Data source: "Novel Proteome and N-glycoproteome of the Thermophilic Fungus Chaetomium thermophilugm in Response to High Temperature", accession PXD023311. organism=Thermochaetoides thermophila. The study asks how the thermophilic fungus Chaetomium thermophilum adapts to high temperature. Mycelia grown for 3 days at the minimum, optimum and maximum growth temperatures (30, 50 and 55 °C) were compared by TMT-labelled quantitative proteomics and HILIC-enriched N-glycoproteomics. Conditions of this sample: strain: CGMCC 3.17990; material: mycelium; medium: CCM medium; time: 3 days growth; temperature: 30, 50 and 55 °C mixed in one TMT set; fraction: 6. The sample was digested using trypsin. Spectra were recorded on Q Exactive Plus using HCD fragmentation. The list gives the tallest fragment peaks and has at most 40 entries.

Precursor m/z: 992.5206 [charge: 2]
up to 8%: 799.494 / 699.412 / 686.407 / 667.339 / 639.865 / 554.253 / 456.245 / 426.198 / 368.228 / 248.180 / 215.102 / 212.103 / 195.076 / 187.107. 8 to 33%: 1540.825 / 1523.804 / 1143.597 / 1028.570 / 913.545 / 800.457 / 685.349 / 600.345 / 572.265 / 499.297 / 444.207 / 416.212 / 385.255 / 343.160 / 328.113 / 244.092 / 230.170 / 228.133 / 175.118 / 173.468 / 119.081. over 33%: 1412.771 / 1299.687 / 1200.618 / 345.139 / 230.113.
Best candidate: TQDVQIVGDDLTVTNPLR
Posterior probability: 0.99
Not ruled out: none in contention
Calculated monoisotopic mass: 1983.0273 Da | Precursor mass error: -0.3 ppm | Intensity explained: 89% | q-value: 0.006 | Source protein: Enolase (CTHT_0067300, G0SGR6) | Protein positions: 314-331 | Organism: Chaetomium thermophilum | Order not fixed by the main ion series: T1-Q2, P16-L17
Annotation: y_1+ = 175.118; internal DV-CO = 187.107; b_2-H2O+ = 212.103; internal DV = 215.102; internal VQ = 228.133; b_2+ = 230.113; internal QD = 244.092; b_3-NH3+ = 328.113; internal QDV = 343.160; b_3+ = 345.139; y_3-NH3+ = 368.228; y_3+ = 385.255; a_4+ = 416.212; b_4-H2O+ = 426.198; b_4+ = 444.207; internal DVQI = 456.245; y_4+ = 499.297; b_5-H2O+ = 554.253; b_5+ = 572.265; y_5+ = 600.345; b_6-H2O+ = 667.339; b_6+ = 685.349; y_6+ = 699.412; y_7+ = 800.457; y_8+ = 913.545; y_9+ = 1028.570; y_10+ = 1143.597; y_11+ = 1200.618; y_12+ = 1299.687; y_13+ = 1412.771; y_14-NH3+ = 1523.804; y_14+ = 1540.825